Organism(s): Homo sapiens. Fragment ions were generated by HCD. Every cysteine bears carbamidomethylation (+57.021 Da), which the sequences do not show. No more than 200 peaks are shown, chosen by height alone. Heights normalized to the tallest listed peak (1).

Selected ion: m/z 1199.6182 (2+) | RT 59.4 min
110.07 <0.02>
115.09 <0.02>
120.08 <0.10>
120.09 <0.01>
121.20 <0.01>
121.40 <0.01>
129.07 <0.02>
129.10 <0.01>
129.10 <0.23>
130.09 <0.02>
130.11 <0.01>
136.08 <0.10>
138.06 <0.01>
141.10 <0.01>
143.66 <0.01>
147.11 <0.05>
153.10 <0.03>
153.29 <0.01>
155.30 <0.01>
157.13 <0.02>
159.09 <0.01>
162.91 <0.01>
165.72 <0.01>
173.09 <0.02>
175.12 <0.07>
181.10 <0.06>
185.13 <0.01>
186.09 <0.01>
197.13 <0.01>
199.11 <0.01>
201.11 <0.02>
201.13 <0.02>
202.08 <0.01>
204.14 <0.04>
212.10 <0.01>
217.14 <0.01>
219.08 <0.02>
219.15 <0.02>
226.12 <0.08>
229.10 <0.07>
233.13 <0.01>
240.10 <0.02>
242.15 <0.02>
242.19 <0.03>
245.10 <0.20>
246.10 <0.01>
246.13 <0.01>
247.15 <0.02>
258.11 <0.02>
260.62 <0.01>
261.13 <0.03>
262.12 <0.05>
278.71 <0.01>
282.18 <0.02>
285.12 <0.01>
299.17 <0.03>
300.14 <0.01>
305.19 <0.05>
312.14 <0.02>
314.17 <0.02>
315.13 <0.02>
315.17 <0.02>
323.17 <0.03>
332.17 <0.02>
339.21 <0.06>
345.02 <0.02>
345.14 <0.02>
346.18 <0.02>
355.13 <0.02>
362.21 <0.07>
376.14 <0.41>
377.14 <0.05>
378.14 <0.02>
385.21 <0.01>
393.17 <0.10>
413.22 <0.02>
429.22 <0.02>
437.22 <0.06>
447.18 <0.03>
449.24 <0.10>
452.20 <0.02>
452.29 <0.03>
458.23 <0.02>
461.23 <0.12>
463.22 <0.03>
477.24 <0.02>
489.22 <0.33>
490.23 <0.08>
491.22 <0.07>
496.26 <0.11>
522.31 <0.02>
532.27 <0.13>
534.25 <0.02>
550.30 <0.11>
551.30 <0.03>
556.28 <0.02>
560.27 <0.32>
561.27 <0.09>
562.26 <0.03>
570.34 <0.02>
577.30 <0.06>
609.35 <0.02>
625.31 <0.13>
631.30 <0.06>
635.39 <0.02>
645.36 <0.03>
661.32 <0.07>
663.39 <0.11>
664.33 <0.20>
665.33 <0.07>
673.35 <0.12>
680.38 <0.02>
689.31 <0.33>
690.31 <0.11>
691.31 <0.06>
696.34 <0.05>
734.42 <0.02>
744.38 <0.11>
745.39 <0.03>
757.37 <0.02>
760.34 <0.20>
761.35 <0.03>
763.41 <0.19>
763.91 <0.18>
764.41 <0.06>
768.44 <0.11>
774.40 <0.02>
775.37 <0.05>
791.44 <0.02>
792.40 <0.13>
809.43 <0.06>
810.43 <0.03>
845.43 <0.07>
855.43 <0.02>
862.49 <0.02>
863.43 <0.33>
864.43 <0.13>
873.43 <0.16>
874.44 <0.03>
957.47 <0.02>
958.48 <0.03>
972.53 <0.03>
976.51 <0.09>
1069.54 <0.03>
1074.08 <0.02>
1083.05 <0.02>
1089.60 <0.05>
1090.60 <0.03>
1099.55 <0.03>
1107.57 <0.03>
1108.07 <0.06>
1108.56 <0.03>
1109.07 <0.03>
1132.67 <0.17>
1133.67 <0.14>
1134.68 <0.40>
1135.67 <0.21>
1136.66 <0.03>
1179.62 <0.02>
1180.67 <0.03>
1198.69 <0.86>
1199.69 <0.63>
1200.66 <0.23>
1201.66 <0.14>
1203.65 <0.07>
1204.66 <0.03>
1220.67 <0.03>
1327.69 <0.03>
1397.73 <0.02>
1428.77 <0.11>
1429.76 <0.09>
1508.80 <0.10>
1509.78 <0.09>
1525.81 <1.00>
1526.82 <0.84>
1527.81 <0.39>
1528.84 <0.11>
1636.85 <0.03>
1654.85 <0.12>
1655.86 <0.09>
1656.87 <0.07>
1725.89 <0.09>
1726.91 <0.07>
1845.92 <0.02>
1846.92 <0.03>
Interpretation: ALPMM(+15.99)LAEPPQNLIAQSQSGTGK (confidence 0.55); or ALPM(+15.99)MLAEPPQNLIAQSQSGTGK (confidence 0.40)
The site of the modification is ambiguous.
Protein: ATP-dependent RNA helicase DDX19A (DDX19A, Q9NUU7)
Protein's organism: Homo sapiens
Fragment annotation (top candidate):
* 1525.81 = y15+
* 1526.82 = y15+ isotope
* 376.14 = internal PMM(+15.99)
* 1527.81 = y15+ 2nd isotope
* 863.43 = y9+
* 489.22 = internal LPMM(+15.99)
* 689.31 = internal PMM(+15.99)LAE
* 560.27 = b5+
* 129.10 = y1-H2O+
* 664.33 = y7+
* 763.41 = y15++
* 763.91 = y15++ isotope
* 873.43 = b8+
* 532.27 = a5+
* 864.43 = y9+ isotope
* 792.40 = y8+
* 1654.85 = y16+
* 673.35 = b6+
* 690.31 = internal PMM(+15.99)LAE isotope
* 1428.77 = y14+
* 496.26 = b5-CH4SO+
* 663.39 = internal PPQNLI
* 550.30 = internal PPQNL
* 744.38 = b7+
* 449.24 = y5+
* 1508.80 = y15-NH3+
* 976.51 = y10+
* 1725.89 = y17+
* 561.27 = b5+ isotope
* 1655.86 = y16+ isotope
* 1429.76 = y14+ isotope
* 490.23 = internal LPMM(+15.99) isotope
* 845.43 = y9-H2O+
* 1656.87 = y16+ 2nd isotope
* 1203.65 = y12+
* 362.21 = y4+
* 665.33 = y7+ isotope
* 809.43 = b8-CH4SO+
* 764.41 = y15++ 2nd isotope
* 577.30 = y6+
* 437.22 = internal PPQN
* 775.37 = y8-NH3+
* 377.14 = internal PMM(+15.99) isotope
* 1089.60 = y11+
* 147.11 = y1+
* 305.19 = y3+
* 204.14 = y2+
* 745.39 = b7+ isotope
* 645.36 = a6+
* 874.44 = b8+ isotope
* 1204.66 = y12+ isotope
* 1090.60 = y11+ isotope
* 323.17 = internal PPQ
* 1636.85 = y16-H2O+
* 810.43 = b8-CH4SO+ isotope
* 1107.57 = y21++
* 130.09 = y1-NH3+
* 774.40 = y8-H2O+
* 332.17 = internal M(+15.99)LA
* 855.43 = b8-H2O+
* 609.35 = b6-CH4SO+
* 282.18 = b3+
* 413.22 = b4+
* 314.17 = internal LAE
* 157.13 = a2+
* 185.13 = b2+
* 130.11 = y1-H2O+ isotope